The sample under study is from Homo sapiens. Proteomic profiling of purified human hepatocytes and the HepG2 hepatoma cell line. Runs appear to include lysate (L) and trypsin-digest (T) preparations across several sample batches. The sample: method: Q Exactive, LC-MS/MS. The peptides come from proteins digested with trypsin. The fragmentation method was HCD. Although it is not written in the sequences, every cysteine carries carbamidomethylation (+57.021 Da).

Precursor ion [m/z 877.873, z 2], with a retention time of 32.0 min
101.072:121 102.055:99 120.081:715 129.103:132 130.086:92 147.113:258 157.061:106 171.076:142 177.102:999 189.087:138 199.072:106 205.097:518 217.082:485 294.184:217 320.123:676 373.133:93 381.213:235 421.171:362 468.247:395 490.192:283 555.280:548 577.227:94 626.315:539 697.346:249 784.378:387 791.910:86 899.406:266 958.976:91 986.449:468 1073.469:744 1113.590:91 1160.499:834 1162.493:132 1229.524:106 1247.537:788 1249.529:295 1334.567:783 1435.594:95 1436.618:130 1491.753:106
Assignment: GFDTSSSSSN(+0.98)SAASSSFK (almost certain, 99%)
Modified residues: deamidation on N10; Molecular formula: C71H107N19O33; Bond coverage: 16 of 17; Protein match: Nuclear pore complex protein Nup153 (NUP153, P49790); Location: 887-904; Species: Homo sapiens; Neutral mass: 1753.731 Da
Fragment matches: 147.113 y1; 294.184 y2; 381.213 y3; 468.247 y4; 555.280 y5; 626.315 y6; 697.346 y7; 784.378 y8; 899.406 y9; 986.449 y10; 1073.469 y11; 1160.499 y12; 1247.537 y13; 1334.567 y14; 1435.594 y15; 205.097 b2; 320.123 b3; 421.171 b4; 129.103 y1-H2O; 130.086 y1-NH3; 1229.524 y13-H2O; 490.192 b5-H2O; 577.227 b6-H2O; 177.102 a2; 171.076 internal TS-H2O; 189.087 internal TS; 199.072 internal DT-H2O; 217.082 internal DT; 120.081 Imm-F